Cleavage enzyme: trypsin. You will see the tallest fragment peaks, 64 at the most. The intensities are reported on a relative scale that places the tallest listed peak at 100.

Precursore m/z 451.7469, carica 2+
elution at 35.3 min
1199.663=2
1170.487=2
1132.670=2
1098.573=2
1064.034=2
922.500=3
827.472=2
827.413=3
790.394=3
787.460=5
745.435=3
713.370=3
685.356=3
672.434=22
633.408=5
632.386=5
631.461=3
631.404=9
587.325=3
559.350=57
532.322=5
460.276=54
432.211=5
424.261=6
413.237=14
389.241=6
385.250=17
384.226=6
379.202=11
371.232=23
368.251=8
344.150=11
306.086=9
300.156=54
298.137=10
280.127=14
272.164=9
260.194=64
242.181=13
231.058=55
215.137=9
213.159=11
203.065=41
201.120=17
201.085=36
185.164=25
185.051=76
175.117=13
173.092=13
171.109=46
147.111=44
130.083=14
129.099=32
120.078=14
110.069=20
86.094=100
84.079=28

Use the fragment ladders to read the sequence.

The precursor appears at m/z 451.7469 with charge 2+; its neutral mass is 901.479 Da.

The y ions, taken from the C-terminus, build up from water plus a proton (19.018):
y1 147.111: +128.093 = K
y2 260.194: +113.083 = L/I
y3 389.241: +129.047 = E
y4 460.276: +71.035 = A
y5 559.350: +99.074 = V
y6 672.434: +113.084 = L/I
y7 787.460: +115.026 = D
Remainder from the last y ion to MH+: 115.03 = D

b-ion ladder, read starting at the N-terminus, from a single proton (1.007):
b2 231.058: +230.051 = maybe D + D
b3 344.150: +113.092 = L/I

The matching peptide is DDLVAEIK; 901.476 Da is its calculated mass. Telling L from I takes more than these masses.

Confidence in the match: secure, 99%
Peaks accounted for: y1 (147.111), y2 (260.194), y3 (389.241), y4 (460.276), y5 (559.350), y6 (672.434), y7 (787.460), b2 (231.058), b3 (344.150), y1-NH3 (130.083), y3-H2O (371.232), a2 (203.065), int. AE-CO (173.092), int. LV-CO (185.164), int. AE (201.085), int. LV (213.159), int. VAE (300.156), int. LVAE (413.237), K-NH3 immonium (84.079), L/I immonium (86.094)